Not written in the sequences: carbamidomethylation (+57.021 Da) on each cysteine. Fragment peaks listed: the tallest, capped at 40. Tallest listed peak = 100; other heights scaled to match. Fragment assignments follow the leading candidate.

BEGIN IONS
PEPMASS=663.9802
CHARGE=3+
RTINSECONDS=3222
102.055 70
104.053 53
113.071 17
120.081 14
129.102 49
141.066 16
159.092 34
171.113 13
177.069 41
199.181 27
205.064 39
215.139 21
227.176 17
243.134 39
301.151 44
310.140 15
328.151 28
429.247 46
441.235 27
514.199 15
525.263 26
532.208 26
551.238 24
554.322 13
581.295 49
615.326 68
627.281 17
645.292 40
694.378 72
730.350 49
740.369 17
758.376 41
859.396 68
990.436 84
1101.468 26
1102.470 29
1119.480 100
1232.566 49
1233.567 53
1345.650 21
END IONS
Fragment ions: 102.06 = imm E; 104.05 = imm M; 129.10 = y1-H2O; 141.07 = b2-CH4SO; 159.09 = imm W; 177.07 = a2; 199.18 = internal LL-CO; 205.06 = b2; 215.14 = internal EL-CO; 227.18 = internal LL; 243.13 = internal EL; 301.15 = y3; 310.14 = internal PTE-H2O; 328.15 = internal PTE; 429.25 = y4; 441.24 = internal PTEL; 514.20 = b5-H2O; 532.21 = b5; 551.24 = y9-H2O++; 554.32 = internal PTELL; 581.30 = b6-CH4SO; 615.33 = y5; 627.28 = b6-H2O; 645.29 = b6; 694.38 = b7-CH4SO; 730.35 = y6; 740.37 = b7-H2O; 758.38 = b7; 859.40 = y7; 990.44 = y8; 1101.47 = y9-H2O; 1102.47 = y9-H2O iso1; 1119.48 = y9; 1232.57 = y10; 1233.57 = y10 iso1; 1345.65 = y11
Candidate sequences:
  M[Oxidation]GPTELLIEMEDWKGD[Dehydrated]K (85%)
  another sequence or form (15%)
PTMs: oxidation on M1 and dehydration on D16
Calculated monoisotopic mass: 1988.9224 Da
Error: -1.8 ppm
Bond coverage: 11 of 16
Source protein: Fibrinogen beta chain (Fgb, Q8K0E8)
Taxon: Mus musculus
Precursor neutral mass: 1988.919 Da

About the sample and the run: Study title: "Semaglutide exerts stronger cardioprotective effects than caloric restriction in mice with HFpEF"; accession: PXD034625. This one is from Mus musculus. Conditions of this sample: material: blood plasma. Proteins were proteolysed with trypsin. Fragmented using HCD.